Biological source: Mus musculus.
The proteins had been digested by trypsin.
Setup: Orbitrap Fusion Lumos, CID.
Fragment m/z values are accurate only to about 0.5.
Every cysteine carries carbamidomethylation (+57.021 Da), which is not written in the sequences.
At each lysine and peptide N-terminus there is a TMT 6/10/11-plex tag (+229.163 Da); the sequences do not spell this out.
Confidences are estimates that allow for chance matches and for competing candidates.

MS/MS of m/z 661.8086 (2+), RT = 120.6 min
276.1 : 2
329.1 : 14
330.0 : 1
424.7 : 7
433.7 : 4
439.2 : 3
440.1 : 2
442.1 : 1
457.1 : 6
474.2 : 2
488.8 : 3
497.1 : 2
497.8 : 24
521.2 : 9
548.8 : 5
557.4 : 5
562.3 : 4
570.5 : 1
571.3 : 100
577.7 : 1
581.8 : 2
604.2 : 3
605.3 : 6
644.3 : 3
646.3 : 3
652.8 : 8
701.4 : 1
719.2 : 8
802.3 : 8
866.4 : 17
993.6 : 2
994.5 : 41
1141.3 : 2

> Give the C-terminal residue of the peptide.
Tyrosine (Y).

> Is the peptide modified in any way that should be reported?
No, none.

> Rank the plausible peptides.
1. CMPTFQFY | 99%

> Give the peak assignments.
b6 = 994.5, b5 = 866.4, y2 = 329.1, b2 = 521.2, parent-H2O++ = 652.8, y6 = 802.3, b4 = 719.2, y3 = 457.1, y4 = 604.2, y3-H2O = 439.2, b4-H2O = 701.4

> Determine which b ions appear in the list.
b2, b4, b5 and b6.

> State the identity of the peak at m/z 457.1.
You are looking at y3 at m/z 457.1, which corresponds to the last 3 residues (QFY), charge 1+.

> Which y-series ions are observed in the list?
y2, y3, y4 and y6.